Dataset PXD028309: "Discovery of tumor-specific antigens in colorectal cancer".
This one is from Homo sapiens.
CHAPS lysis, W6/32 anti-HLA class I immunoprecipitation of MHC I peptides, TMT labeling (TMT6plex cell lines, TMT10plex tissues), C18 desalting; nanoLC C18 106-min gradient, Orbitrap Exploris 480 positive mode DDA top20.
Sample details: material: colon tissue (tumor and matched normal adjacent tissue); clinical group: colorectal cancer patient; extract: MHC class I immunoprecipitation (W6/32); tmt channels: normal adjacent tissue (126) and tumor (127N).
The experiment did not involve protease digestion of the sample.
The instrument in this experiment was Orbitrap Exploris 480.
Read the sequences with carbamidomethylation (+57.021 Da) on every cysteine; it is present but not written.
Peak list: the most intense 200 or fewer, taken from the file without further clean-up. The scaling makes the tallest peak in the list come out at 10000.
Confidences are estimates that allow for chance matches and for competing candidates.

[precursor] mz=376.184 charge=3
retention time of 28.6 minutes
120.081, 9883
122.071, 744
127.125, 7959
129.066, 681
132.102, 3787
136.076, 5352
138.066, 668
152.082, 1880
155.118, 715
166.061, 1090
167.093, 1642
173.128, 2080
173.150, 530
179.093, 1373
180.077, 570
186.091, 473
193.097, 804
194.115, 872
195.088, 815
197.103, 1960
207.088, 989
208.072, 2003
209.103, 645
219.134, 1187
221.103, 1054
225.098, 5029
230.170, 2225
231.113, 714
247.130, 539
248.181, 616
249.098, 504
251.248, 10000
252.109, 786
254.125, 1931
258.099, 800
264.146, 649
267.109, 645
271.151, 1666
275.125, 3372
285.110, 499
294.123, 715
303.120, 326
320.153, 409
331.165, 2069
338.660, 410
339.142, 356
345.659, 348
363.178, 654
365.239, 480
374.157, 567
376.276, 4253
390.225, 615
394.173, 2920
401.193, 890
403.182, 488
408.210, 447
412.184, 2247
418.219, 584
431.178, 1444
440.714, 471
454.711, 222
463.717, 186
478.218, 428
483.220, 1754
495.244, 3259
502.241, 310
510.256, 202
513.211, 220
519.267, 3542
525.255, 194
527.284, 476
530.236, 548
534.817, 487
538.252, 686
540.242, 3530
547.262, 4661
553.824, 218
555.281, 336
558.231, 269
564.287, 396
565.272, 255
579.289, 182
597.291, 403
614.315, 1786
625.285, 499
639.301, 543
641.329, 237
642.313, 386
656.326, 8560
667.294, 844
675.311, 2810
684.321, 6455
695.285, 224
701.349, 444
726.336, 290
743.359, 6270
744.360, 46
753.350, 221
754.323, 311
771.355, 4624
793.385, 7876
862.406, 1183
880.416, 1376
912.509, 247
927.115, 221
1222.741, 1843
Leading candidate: SHNRFEHSL (prob. 0.99)
PTMs: none
Theoretical neutral mass: 1125.5316 Da
Cleavages seen: 7 of 8
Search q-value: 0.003
Observed mass: 1125.530 Da
Order not fixed by the main ion series: S1-H2
Ion assignments: immonium F (120.081); y1 (132.102); a2 (197.103); b2-H2O (207.088); y2 (219.134); b2 (225.098); b3 (339.142); internal HNR (408.210); internal NRF (418.219); b7^2+ (454.711); b4-NH3 (478.218); b4 (495.244); internal NRFE (547.262); internal HNRF (555.281); a5 (614.315); b5-NH3 (625.285); b5 (642.313); a6 (743.359); a6 isotope (744.360); b6-H2O (753.350); b6-NH3 (754.323); b6 (771.355)